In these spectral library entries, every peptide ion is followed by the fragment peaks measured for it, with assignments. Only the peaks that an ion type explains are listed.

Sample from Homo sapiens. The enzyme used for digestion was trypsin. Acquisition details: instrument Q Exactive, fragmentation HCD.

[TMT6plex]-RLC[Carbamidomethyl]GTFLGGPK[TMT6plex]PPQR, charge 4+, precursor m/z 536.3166
- [120.081, 277] F immonium
- [175.119, 363] y1
- [230.170, 999] intact tag
- [383.202, 105] y3-NH3
- [400.229, 147] y3
- [409.231, 176] b5^2+
- [480.258, 149] y4-NH3
- [482.765, 157] b6^2+
- [497.284, 404] y4
- [533.322, 496] y8^2+
- [549.326, 374] b11^3+
- [567.820, 113] b8^2+
- [569.360, 155] int(GGPK[TMT6plex])
- [589.863, 168] y9^2+
- [596.328, 128] b9^2+
- [705.405, 132] y11-NH3^2+
- [800.428, 116] b5-NH3
Probability correct: 99%

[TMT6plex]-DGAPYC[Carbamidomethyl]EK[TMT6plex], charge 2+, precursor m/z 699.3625
- [230.170, 999] intact tag
- [233.128, 38] int(PY-CO)
- [261.124, 36] int(PY)
- [345.197, 514] b1
- [374.224, 122] a2
- [376.276, 403] y1
- [402.219, 440] b2
- [421.154, 102] int(PYC[Carbamidomethyl])
- [445.261, 691] a3
- [473.256, 855] b3
- [505.320, 182] y2
- [570.310, 78] b4
- [665.349, 333] y3
- [690.357, 57] precursor-H2O^2+
- [705.378, 119] a5
- [733.374, 138] b5
- [828.413, 116] y4
- [865.408, 72] a6
- [893.400, 81] b6
- [925.466, 863] y5
- [996.499, 130] y6
- [1022.440, 132] b7
- [1053.522, 356] y7
Probability correct: 99%

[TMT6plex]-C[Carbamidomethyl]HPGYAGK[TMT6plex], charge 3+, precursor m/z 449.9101
- [136.076, 308] Y immonium
- [155.081, 347] int(PG)
- [230.170, 794] intact tag
- [264.134, 151] b2^2+
- [318.144, 152] int(PGY)
- [341.170, 324] b4^2+
- [362.206, 372] a1
- [376.276, 298] y1
- [390.201, 922] b1
- [433.297, 666] y2
- [499.265, 597] a2
- [504.334, 738] y3
- [527.260, 999] b2
- [667.397, 262] y4
- [724.419, 452] y5
Probability correct: 90%

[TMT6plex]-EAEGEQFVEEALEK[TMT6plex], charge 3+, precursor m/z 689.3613
- [120.081, 596] F immonium
- [187.072, 107] int(EG)
- [201.124, 42] int(VE-CO)
- [229.118, 98] int(VE)
- [230.170, 366] intact tag
- [241.082, 73] int(EE-H2O)
- [259.093, 98] int(EE)
- [359.213, 82] b1
- [376.276, 626] y1
- [430.250, 104] b2
- [487.309, 101] y2-H2O
- [505.319, 651] y2
- [559.293, 345] b3
- [616.315, 261] b4
- [618.403, 415] y3
- [717.362, 89] a5
- [745.357, 472] b5
- [818.484, 140] y5
- [845.421, 135] a6
- [855.405, 38] b6-H2O
- [873.416, 999] b6
- [929.515, 46] y6-H2O
- [947.526, 165] y6
- [992.491, 111] a7
- [1020.484, 472] b7
- [1119.555, 103] b8
Probability correct: 99%

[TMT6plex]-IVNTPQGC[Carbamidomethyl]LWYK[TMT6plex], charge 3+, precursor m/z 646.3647
- [133.043, 78] C(cam) immonium
- [136.076, 101] Y immonium
- [159.092, 346] W immonium
- [218.060, 52] int(GC[Carbamidomethyl])
- [226.119, 278] int(PQ)
- [230.171, 610] intact tag
- [283.141, 97] int(PQG)
- [315.260, 149] a1
- [343.255, 254] b1
- [354.701, 54] y3-NH3^2+
- [376.276, 743] y1
- [442.323, 236] b2
- [539.340, 999] y2
- [556.367, 493] b3
- [629.420, 227] a4
- [639.404, 121] b4-H2O
- [657.414, 884] b4
- [725.420, 546] y3
- [838.506, 118] y4
- [882.526, 104] b6
- [939.545, 98] b7
- [1055.557, 97] y6
- [1071.584, 77] a8
- [1099.580, 92] b8
Probability correct: 99%